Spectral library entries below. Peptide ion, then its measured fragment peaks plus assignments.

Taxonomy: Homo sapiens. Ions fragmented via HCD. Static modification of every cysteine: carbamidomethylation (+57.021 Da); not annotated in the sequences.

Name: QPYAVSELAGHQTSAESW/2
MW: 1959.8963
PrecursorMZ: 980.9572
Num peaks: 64
136.075 37 immonium Y
159.091 13 immonium W
188.071 16
205.097 36 y1
207.112 5 internal YA-CO
208.108 17 b2-H2O
226.118 5 b2
235.107 7 internal YA
286.154 12
292.129 70 y2
344.160 16
372.155 50 b3-NH3
389.179 11 b3
405.143 5
415.196 16
442.207 11 b4-H2O
443.192 88 b4-NH3
460.220 5 b4
514.266 22
541.274 5 b5-H2O
542.261 59 b5-NH3
582.266 5
629.291 6 b6-NH3
632.304 20 b12-H2O++
682.827 16 b13-H2O++
711.306 7
717.345 5
717.839 7
726.340 6 b14-H2O++
726.844 7 b14-NH3++
733.340 13
740.322 12
752.857 20
761.865 12 b15-H2O++
782.335 5
826.385 29 b16-H2O++
826.888 38 b16-NH3++
860.891 12
861.394 15
869.896 15 b17-H2O++
870.405 18 b17-NH3++
895.419 5
941.474 5 b9-H2O
945.396 6 y8
962.930 13
963.446 24
963.932 14
971.950 69 precursor-H2O++
972.450 100 precursor-NH3++
1002.423 25 y9
1054.515 5
1073.444 13 y10
1111.493 15
1135.539 15 b11-H2O
1186.535 11 y11
1210.554 5
1264.584 7 b12-NH3
1315.596 5 y12
1348.656 5
1366.625 6
1385.606 6 y13-NH3
1402.610 41 y13
1652.760 10 b16-NH3
1653.743 7
Estimated confidence: 99%